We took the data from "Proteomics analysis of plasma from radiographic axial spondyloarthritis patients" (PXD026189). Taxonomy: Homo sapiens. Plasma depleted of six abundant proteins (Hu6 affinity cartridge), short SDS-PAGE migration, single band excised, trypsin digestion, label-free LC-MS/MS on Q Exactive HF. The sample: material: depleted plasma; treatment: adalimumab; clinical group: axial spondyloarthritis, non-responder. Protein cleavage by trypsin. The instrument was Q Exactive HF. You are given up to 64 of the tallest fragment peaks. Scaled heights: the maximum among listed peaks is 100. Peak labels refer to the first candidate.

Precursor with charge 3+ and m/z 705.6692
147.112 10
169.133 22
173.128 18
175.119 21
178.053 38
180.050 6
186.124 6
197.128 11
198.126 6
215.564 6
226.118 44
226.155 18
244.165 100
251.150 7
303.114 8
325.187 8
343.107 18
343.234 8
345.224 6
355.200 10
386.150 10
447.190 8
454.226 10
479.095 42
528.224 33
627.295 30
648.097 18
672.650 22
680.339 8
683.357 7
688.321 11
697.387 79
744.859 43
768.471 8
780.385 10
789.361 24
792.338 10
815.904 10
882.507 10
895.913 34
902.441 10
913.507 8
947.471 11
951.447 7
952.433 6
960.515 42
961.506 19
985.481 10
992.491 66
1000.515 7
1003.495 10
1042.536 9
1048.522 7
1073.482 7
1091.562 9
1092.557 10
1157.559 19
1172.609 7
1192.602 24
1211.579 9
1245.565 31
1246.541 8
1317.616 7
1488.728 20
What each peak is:
y1	147.112
a2	169.133
b2	197.128
y2-H2O	226.155
y2	244.165
internal-C[Carbamidomethyl]AA	303.114
b3	325.187
y3-H2O	355.200
internal-PQC[Carbamidomethyl]	386.150
internal-PSFD	447.190
internal-PQVE	454.226
internal-PQC[Carbamidomethyl]AA	528.224
b6	627.295
y18³⁺	672.650
y6	697.387
y13²⁺	744.859
y14²⁺	780.385
y15²⁺	815.904
y8	882.507
y16²⁺	895.913
y9	1042.536
b10	1073.482
y10	1157.559
y13	1488.728
Proposed sequence: VPQC[Carbamidomethyl]AAPSFDC[Carbamidomethyl]GKPQVEPK
Reliability: 99%
Alternative assignments: none found
PTMs: carbamidomethylation on C4 and carbamidomethylation on C11 | Matched intensity: 47% | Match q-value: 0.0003 | Source protein: Plasminogen (PLG, P00747) | Measured neutral mass: 2113.986 Da | Specificity: one end was not made by the enzyme